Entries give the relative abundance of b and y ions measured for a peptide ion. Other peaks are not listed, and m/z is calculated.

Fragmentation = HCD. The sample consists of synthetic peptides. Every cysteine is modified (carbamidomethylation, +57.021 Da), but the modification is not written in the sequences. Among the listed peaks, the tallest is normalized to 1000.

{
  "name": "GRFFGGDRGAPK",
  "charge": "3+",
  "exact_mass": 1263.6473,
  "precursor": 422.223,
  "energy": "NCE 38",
  "mz_values": [147.113, 214.130, 244.166, 264.666, 361.198, 372.224, 379.201, 447.222, 452.735, 475.733, 508.267, 511.252, 528.325, 559.778, 565.288, 622.310, 700.374, 737.337, 757.395, 904.464, 950.459],
  "intensity_values": [130, 340, 200, 20, 200, 20, 20, 900, 30, 1000, 100, 430, 10, 10, 60, 70, 10, 280, 60, 10, 20],
  "ion": ["y1", "b2", "y2", "y5++", "b3", "y4", "y8++", "b8++", "y9++", "b9++", "b4", "b10++", "y5", "b11++", "b5", "b6", "y7", "b7", "y8", "y9", "b9"]
}

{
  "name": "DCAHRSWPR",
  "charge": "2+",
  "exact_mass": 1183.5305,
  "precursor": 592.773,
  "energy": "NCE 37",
  "mz_values": [175.119, 272.172, 276.065, 347.102, 351.196, 419.725, 455.244, 457.190, 458.251, 484.161, 535.259, 545.283, 640.262, 727.294, 913.373, 1010.426],
  "intensity_values": [180, 150, 120, 10, 20, 50, 60, 30, 70, 40, 1000, 230, 60, 70, 160, 30],
  "ion": ["y1", "y2", "b2", "b3", "y5++", "y6++", "y7++", "b7++", "y3", "b4", "y8++", "y4", "b5", "b6", "b7", "b8"]
}

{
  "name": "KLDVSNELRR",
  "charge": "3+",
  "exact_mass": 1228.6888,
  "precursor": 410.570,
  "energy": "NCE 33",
  "mz_values": [175.119, 222.656, 242.186, 287.177, 331.220, 344.198, 357.213, 387.714, 437.249, 444.304, 494.762, 551.304, 573.347, 687.390, 774.422, 873.490, 988.517],
  "intensity_values": [270, 140, 30, 20, 10, 40, 20, 170, 1000, 50, 800, 930, 20, 30, 80, 10, 20],
  "ion": ["y1", "y3++", "b2", "y4++", "y2", "y5++", "b3", "y6++", "y7++", "y3", "y8++", "y9++", "y4", "y5", "y6", "y7", "y8"]
}

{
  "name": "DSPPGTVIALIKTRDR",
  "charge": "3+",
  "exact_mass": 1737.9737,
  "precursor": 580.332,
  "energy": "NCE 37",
  "mz_values": [175.119, 203.066, 290.146, 451.283, 486.801, 543.343, 547.295, 592.877, 643.401, 671.912, 675.390, 720.438, 768.965, 788.474, 901.558, 972.595, 1085.679],
  "intensity_values": [290, 40, 10, 10, 40, 80, 10, 50, 70, 290, 20, 1000, 130, 20, 10, 20, 10],
  "ion": ["y1", "b2", "y2", "y7++", "y8++", "y9++", "y4", "y10++", "y11++", "y12++", "y5", "y13++", "y14++", "y6", "y7", "y8", "y9"]
}

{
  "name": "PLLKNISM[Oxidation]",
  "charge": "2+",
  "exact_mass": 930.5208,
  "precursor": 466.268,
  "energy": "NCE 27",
  "mz_values": [166.053, 211.144, 253.085, 324.228, 340.229, 366.169, 383.745, 417.741, 452.323, 480.212, 566.366, 608.307, 679.450, 721.391, 766.482, 834.475],
  "intensity_values": [780, 450, 400, 80, 50, 30, 100, 20, 80, 60, 180, 240, 1000, 1000, 660, 420],
  "ion": ["y1", "b2", "y2", "b3", "b6++", "y3", "b7++", "y7++", "b4", "y4", "b5", "y5", "b6", "y6", "b7", "y7"]
}

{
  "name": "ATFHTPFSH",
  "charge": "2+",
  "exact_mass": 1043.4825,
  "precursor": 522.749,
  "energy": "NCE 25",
  "mz_values": [156.077, 173.092, 243.109, 363.172, 390.177, 436.706, 457.219, 487.230, 558.267, 588.278, 725.337, 802.388, 872.405, 889.420],
  "intensity_values": [1000, 91, 242, 424, 45, 667, 258, 833, 500, 576, 364, 151, 288, 348],
  "ion": ["y1", "b2", "y2", "y6++", "y3", "y7++", "b4", "y4", "b5", "y5", "y6", "b7", "y7", "b8"]
}

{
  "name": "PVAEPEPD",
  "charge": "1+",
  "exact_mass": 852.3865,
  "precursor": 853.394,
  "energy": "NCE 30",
  "mz_values": [134.045, 197.128, 231.098, 268.166, 360.140, 397.208, 457.193, 494.261, 586.235, 623.304, 657.273],
  "intensity_values": [10, 150, 1000, 180, 30, 520, 460, 80, 40, 250, 10],
  "ion": ["y1", "b2", "y2", "b3", "y3", "b4", "y4", "b5", "y5", "b6", "y6"]
}

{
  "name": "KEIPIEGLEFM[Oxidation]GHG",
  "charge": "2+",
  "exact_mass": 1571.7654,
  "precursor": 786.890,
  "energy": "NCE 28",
  "mz_values": [213.098, 258.145, 270.120, 371.229, 417.155, 468.282, 564.224, 581.366, 601.779, 658.321, 693.266, 710.408, 749.374, 767.430, 806.350, 863.372, 880.514, 992.414, 1009.556, 1105.498, 1156.625, 1202.551, 1303.660, 1315.635, 1360.682, 1444.678],
  "intensity_values": [110, 150, 100, 1000, 70, 40, 100, 70, 220, 190, 80, 70, 80, 20, 30, 170, 30, 130, 30, 50, 20, 740, 20, 50, 10, 10],
  "ion": ["y2", "b2", "y3", "b3", "y4", "b4", "y5", "b5", "y11++", "y12++", "y6", "b6", "b13++", "b7", "y7", "y8", "b8", "y9", "b9", "y10", "b10", "y11", "b11", "y12", "b12", "y13"]
}